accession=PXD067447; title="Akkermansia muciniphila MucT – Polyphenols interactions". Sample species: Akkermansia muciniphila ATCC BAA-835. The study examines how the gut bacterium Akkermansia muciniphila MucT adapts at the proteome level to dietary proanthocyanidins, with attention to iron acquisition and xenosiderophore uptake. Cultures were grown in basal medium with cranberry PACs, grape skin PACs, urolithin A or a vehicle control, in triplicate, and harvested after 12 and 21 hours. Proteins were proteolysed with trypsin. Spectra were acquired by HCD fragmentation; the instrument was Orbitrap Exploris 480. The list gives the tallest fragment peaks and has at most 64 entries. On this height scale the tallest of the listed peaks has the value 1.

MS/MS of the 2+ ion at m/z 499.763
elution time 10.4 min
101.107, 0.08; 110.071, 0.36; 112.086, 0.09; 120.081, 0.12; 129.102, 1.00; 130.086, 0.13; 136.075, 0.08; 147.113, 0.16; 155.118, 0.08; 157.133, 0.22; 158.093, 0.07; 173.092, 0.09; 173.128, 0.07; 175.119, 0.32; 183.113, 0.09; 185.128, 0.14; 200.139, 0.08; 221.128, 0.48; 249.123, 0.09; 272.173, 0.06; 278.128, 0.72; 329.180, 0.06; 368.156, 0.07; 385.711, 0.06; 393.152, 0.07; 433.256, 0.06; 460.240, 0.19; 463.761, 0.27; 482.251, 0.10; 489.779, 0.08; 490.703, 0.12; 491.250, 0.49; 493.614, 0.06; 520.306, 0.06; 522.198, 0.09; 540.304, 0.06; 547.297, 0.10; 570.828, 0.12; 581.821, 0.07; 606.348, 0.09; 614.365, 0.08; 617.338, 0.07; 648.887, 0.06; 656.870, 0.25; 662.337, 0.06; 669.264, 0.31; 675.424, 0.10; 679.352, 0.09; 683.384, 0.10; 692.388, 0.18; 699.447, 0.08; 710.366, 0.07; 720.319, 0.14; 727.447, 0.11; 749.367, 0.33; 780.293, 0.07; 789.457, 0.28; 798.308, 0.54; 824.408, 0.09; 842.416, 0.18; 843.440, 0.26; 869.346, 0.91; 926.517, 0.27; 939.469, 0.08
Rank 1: RYINYNR, 90%
Modifications: none; Formula: C44H67N15O12; Monoisotopic mass: 997.5094 Da; Explained intensity: 14%; Cleavages seen: 6 of 6; Organism: Akkermansia muciniphila; Precursor neutral mass: 997.511 Da; Order not fixed by the main ion series: none
What each peak is: 491.250 [parent-NH3++] | 175.119 [y1+] | 842.416 [y6+] | 547.297 [b4+] | 679.352 [y5+] | 112.086 [immonium R-NH3] | 824.408 [b6+] | 136.075 [immonium Y] | 710.366 [b5+] | 158.093 [y1-NH3+] | 433.256 [b3+]
Likely also present: KAEFEDCR/2 at m/z 499.22, with 200.139 [b2+] | 278.128 [y2+] | 329.180 [b3+] | 522.198 [y4+] | 669.264 [y5+] | 720.319 [b6+] | 798.308 [y6+] | 869.346 [y7+]